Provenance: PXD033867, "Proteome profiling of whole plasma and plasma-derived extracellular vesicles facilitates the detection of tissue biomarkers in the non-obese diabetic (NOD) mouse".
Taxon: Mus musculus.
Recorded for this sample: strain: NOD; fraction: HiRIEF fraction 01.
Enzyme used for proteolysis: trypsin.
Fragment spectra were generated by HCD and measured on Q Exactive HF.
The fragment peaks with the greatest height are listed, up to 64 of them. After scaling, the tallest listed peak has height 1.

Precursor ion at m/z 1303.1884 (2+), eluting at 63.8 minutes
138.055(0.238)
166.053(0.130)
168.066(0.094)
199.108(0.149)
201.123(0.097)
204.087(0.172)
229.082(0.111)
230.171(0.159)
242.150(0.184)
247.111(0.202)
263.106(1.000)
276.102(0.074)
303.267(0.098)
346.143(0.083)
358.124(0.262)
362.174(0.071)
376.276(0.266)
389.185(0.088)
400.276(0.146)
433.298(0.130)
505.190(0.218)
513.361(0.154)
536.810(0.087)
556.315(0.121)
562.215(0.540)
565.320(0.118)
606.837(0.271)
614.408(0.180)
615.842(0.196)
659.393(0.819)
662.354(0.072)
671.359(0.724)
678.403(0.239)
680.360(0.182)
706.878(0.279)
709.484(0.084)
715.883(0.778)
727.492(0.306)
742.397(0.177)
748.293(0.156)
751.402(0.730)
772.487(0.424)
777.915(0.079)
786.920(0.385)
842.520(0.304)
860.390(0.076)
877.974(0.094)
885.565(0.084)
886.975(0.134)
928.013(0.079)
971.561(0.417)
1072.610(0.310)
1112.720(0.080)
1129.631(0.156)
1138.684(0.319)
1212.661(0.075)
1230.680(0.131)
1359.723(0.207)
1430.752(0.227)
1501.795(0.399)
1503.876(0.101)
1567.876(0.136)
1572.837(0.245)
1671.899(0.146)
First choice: (tmt)-AVLTIDETGTEAAAVTVLQMVP(ox)M [0.45] / (tmt)-AVLTIDETGTEAAAVTVLQMVPM(ox) [0.40] / (tmt)-AVLTIDETGTEAAAVTVLQM(ox)VPM [0.10]
Measured neutral mass: 2604.362 Da
Fragment annotation for the first candidate: 263.106 (y2); 362.174 (y3); 400.276 (b2); 513.361 (b3); 614.408 (b4); 727.492 (b5); 842.520 (b6); 971.561 (b7); 1072.610 (b8); 1129.631 (b9); 1230.680 (b10); 1359.723 (b11); 1430.752 (b12); 1501.795 (b13); 1572.837 (b14); 1671.899 (b15); 709.484 (b5-H2O); 1212.661 (b10-H2O); 242.150 (int(AAV)); 230.171 (tag ion)